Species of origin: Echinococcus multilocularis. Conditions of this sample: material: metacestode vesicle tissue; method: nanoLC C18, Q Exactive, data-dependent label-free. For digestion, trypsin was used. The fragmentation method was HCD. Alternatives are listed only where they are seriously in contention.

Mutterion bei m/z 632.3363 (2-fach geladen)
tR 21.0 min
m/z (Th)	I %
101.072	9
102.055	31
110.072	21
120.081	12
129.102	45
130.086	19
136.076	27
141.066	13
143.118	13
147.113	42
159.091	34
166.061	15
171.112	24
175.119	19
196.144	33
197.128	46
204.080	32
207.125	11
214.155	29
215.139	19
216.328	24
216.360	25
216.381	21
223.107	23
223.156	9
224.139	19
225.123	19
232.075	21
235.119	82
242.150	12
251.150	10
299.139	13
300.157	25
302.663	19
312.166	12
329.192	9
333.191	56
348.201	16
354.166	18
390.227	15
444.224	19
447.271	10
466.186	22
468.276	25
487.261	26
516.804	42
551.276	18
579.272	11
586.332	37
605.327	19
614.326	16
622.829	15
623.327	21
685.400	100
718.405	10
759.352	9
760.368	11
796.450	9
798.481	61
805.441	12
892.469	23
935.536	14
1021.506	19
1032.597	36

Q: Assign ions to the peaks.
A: 175.119: y1+ +R; 329.192: y3+ +PG; 487.261: y5+ +GT; 586.332: y6+ +V; 685.400: y7+ +V; 798.481: y8+ +I; 935.536: y9+ +H; 468.276: y9++; 1032.597: y10+ +P; 516.804: y10++; 232.075: b2+ +C(+57.02)A; 466.186: b4+ +PH; 579.272: b5+ +I; 312.166: y3-NH3+; 204.080: a2+; 551.276: a5+; 623.327: precursor-H2O++; 348.201: int(PHI); 447.271: int(PHIV); 110.072: Imm-H

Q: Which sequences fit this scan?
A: C(+57.02)APHIVVGTPGR (confidence 0.99)